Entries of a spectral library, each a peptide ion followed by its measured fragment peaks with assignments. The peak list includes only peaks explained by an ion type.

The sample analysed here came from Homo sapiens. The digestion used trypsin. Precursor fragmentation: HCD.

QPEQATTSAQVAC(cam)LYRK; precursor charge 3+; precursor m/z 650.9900
101.0710:152 "a1"
102.0551:167 "imm. E"
209.0914:269 "b2-NH3"
240.0969:304 "int. EQ-H2O"
258.1075:309 "int. EQ"
355.1595:194 "b3"
466.1920:112 "b4-NH3"
466.2756:113 "y3"
579.3590:166 "y4"
644.9896:112 "precursor-H2O 3+"
648.8375:143 "y11 2+"
699.3616:190 "y12 2+"
734.8801:140 "y13 2+"
739.3907:444 "y5"
810.4262:999 "y6"
825.3694:161 "b8-H2O"
896.4069:183 "b9-H2O"
909.4935:506 "y7"
1024.4648:307 "b10-H2O"
1037.5520:277 "y8"
1195.6256:137 "y10"
Match probability: 99%

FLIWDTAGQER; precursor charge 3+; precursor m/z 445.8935
101.0709:68 "imm. Q"
120.0806:999 "imm. F"
159.0909:170 "imm. W"
175.1184:263 "y1"
233.1641:275 "a2"
236.6099:51 "y4-NH3 2+"
261.1590:331 "b2"
272.1727:89 "int. IW-CO"
300.1707:83 "int. IW"
304.1603:117 "y2"
374.2432:85 "b3"
415.1945:120 "y3-NH3"
432.2164:103 "y3"
472.2137:56 "y4-NH3"
489.2397:816 "y4"
560.2757:318 "y5"
661.3234:81 "y6"
758.3391:79 "y7-H2O"
776.3491:91 "y7"
944.4142:53 "y8-H2O"
Match probability: 99%

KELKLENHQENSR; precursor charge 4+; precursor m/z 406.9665
175.1189:293 "y1"
241.1182:268 "b2-NH3"
262.1508:231 "y2"
308.1459:381 "y5-H2O 2+"
331.5212:169 "b8 3+"
354.2019:209 "b3-NH3"
371.2280:157 "b3"
376.1937:607 "y3"
385.6810:207 "y6 2+"
402.7090:999 "precursor-NH3 4+"
402.9598:680 "precursor-NH3 4+ 13C"
442.7026:270 "y7 2+"
488.2642:427 "b8-NH3 2+"
498.2176:249 "y8-H2O 2+"
505.2351:757 "y4"
507.2236:273 "y8 2+"
555.2528:261 "y9-NH3 2+"
563.7656:506 "y9 2+"
616.2673:234 "y5-NH3"
627.8138:187 "y10 2+"
633.2930:569 "y5"
Match probability: 99%